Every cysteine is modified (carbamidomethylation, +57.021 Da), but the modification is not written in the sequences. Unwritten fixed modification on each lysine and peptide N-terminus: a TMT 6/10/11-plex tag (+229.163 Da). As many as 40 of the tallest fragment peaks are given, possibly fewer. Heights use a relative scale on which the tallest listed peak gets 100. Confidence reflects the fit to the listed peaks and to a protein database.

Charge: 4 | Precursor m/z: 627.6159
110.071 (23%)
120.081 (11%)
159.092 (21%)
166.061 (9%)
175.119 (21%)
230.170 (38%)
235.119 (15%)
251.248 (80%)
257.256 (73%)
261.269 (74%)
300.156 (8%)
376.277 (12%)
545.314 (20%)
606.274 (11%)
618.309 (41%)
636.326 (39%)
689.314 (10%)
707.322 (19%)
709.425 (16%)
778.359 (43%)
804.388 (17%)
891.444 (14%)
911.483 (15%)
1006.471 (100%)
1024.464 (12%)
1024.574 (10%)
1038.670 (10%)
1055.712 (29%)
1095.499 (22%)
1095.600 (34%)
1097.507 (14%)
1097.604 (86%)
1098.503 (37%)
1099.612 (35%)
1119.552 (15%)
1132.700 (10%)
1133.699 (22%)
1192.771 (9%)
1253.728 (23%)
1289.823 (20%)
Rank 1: DCTTALDLVPHSIKPLLR
Probability: 99%
Elemental formula: C106[13C]8H193N27[15N]2O31S; Calculated monoisotopic mass: 2506.4347 Da; Cleavages seen: 10 of 17; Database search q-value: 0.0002; Precursor neutral mass: 2506.434 Da
Identified fragments:
b7 1006.471
b5 778.359
tag ion 230.170
y7 1055.712
imm(H) 110.071
y1 175.119
y9 1289.823
b4 707.322
b8 1119.552
b6 891.444
b3 606.274
b4-H2O 689.314
y8 1192.771
internal-ALD 300.156

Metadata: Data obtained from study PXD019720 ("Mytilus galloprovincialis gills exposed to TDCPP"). The material is from Mytilus galloprovincialis. Conditions of this sample: run type: fraction series; material: gills; mixed conditions: control, solvent control (acetone) and TDCPP 10 µg/L at 7 and 28 days; extract: high pH reversed-phase peptide fraction; fraction: fraction 7. Digestion enzyme: trypsin. MS/MS acquired on LTQ Orbitrap Elite.